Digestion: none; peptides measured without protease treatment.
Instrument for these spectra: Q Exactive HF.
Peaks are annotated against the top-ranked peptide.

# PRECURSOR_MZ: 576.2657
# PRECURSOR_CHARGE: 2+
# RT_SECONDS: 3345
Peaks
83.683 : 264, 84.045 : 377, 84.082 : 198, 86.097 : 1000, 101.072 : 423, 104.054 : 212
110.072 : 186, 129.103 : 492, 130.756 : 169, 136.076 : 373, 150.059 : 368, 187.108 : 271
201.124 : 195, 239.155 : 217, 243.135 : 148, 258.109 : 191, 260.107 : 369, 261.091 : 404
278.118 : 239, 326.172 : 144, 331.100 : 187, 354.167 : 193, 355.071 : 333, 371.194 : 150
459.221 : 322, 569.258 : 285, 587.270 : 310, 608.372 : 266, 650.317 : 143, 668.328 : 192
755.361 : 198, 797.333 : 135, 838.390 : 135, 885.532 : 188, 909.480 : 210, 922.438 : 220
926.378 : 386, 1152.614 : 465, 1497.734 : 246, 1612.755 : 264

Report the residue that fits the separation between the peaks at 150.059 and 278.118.
The spacing comes out at 128.059. That corresponds to glutamine (Q), residue mass 128.059.

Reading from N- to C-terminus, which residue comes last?
Methionine, i.e. M.

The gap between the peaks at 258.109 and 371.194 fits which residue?
Gap: 113.085 | Match: leucine or isoleucine (L/I) | Residue mass: 113.084

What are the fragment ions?
immonium E-H2O 84.045, immonium L/I 86.097, a(1)+ 101.072, immonium M 104.054, y(1)+ 150.059, b(2)+ 258.109, y(2)-H2O+ 260.107, y(2)-NH3+ 261.091, y(2)+ 278.118, b(3)-NH3+ 354.167, b(3)+ 371.194, b(5)-H2O+ 569.258, b(5)+ 587.270, b(6)-H2O+ 668.328, b(7)-H2O+ 755.361

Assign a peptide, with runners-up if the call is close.
QEIESVSTQM
How sure: very high

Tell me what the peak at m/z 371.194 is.
That peak, m/z 371.194, is b(3)+: the first 3 residues (QEI), charge 1+.